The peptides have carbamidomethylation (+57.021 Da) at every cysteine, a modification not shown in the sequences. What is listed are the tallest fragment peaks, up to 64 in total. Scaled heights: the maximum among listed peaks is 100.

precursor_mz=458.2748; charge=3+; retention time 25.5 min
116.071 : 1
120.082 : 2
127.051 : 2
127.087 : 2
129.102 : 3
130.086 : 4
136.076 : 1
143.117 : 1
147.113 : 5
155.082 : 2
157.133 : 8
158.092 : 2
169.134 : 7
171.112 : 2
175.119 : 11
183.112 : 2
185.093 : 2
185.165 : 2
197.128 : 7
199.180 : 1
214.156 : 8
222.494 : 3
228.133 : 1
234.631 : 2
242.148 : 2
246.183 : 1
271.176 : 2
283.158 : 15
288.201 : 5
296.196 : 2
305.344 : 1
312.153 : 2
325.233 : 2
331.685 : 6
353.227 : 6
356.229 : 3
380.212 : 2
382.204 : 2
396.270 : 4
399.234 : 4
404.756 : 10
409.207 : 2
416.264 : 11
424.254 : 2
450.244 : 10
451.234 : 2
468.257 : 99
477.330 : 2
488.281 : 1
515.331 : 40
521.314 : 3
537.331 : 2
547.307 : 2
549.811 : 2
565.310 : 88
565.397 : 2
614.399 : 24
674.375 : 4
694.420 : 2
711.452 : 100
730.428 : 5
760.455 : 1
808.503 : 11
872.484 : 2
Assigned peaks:
* 175.119 = y1 +R
* 288.201 = y2 +L
* 416.264 = y3 +Q
* 515.331 = y4 +V
* 614.399 = y5 +V
* 711.452 = y6 +P
* 356.229 = y6²⁺
* 808.503 = y7 +P
* 404.756 = y7²⁺
* 353.227 = b3 +RPV
* 468.257 = b4 +D
* 234.631 = b4²⁺
* 565.310 = b5 +P
* 283.158 = b5²⁺
* 331.685 = b6²⁺ +P
* 380.212 = b7²⁺ +P
* 158.092 = y1-NH3
* 271.176 = y2-NH3
* 399.234 = y3-NH3
* 694.420 = y6-NH3
* 450.244 = b4-H2O
* 451.234 = b4-NH3
* 325.233 = a3
* 169.134 = int(PV-CO)
* 197.128 = int(PV)
* 214.156 = int(QL-CO)
* 228.133 = int(VQ)
* 242.148 = int(QL)
* 296.196 = int(PVV)
* 312.153 = int(PVD)
* 409.207 = int(PVDP)
* 424.254 = int(PVVQ)
Matches:
#1 RPVDPPPVVQLR - very high
Mods: none
Chemical formula: C62H105N19O16
Mass error: +2.8 ppm
Intensity explained: 86%
Cleavages seen: 9 of 11
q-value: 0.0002
Observed mass: 1371.803 Da

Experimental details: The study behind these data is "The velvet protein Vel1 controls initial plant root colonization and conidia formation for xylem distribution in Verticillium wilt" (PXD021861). The sample material stems from Verticillium dahliae JR2. Sample conditions: strain: JR2; material: vegetative mycelium; medium: potato dextrose medium; time: 72 h growth; extract: GFP-Trap affinity pull-down eluate. Peptides were generated by digestion with trypsin. These are HCD spectra acquired on Q Exactive HF.